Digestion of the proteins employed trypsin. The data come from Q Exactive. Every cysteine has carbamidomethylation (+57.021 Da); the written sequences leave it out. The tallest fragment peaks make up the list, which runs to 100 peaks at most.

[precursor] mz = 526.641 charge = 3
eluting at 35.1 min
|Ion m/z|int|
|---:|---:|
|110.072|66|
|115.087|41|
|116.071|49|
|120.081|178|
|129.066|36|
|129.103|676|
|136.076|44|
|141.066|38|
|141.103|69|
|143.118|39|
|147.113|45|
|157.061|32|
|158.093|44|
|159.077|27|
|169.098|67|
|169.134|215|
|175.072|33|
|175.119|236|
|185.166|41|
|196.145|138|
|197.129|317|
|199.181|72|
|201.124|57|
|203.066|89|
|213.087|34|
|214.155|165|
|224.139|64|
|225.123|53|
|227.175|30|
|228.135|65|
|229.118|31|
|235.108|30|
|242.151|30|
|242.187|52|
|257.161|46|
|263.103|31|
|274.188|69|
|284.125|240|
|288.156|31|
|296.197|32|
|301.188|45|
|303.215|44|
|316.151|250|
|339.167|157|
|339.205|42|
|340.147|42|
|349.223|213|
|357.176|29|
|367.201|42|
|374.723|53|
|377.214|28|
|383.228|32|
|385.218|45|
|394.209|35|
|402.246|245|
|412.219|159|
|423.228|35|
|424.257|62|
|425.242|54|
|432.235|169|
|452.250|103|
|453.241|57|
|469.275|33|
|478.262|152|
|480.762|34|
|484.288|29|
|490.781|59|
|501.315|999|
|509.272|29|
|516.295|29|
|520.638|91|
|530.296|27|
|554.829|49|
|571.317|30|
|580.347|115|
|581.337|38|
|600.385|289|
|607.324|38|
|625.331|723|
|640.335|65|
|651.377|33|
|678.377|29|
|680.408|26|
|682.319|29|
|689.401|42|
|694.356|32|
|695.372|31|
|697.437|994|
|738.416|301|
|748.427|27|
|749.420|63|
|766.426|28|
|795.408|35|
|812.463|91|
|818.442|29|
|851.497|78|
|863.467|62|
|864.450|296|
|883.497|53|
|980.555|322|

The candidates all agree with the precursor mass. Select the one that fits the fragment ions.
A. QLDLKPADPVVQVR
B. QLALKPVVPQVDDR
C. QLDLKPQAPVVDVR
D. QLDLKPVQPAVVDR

Answer: A
Series b and y, matched ions: 14 for A, 2 for B, 8 for C and 7 for D.

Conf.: near certain
Peak assignments: {"141.10": "int(PA-28)", "158.09": "y1-17", "169.10": "int(PA)", "169.13": "int(PV-28)", "175.12": "y1", "197.13": "int(PV)", "201.12": "int(LD-28)", "213.09": "int(DP)", "214.16": "a2", "224.14": "b2-18", "225.12": "b2-17", "228.14": "int(VQ)", "229.12": "int(LD)", "242.15": "b2", "242.19": "int(LK)", "257.16": "y2-17", "274.19": "y2", "284.13": "int(PAD)", "296.20": "int(PVV)", "339.17": "b3-18", "339.21": "b6-18(2+)", "349.22": "y6(2+)", "357.18": "b3", "374.72": "b7-18(2+)", "385.22": "y3-17", "402.25": "y3", "412.22": "int(KPAD)", "424.26": "int(PVVQ)", "432.24": "b8-18(2+)", "452.25": "b4-18", "480.76": "b9-18(2+)", "484.29": "y4-17", "490.78": "y9(2+)", "501.32": "y4", "520.64": "parent-18(3+)", "530.30": "b10-18(2+)", "554.83": "y10(2+)", "580.35": "b5-18", "600.39": "y5", "680.41": "y6-17", "697.44": "y6", "749.42": "b7-17", "812.46": "y7", "863.47": "b8-18", "864.45": "b8-17", "883.50": "y8", "980.56": "y9"}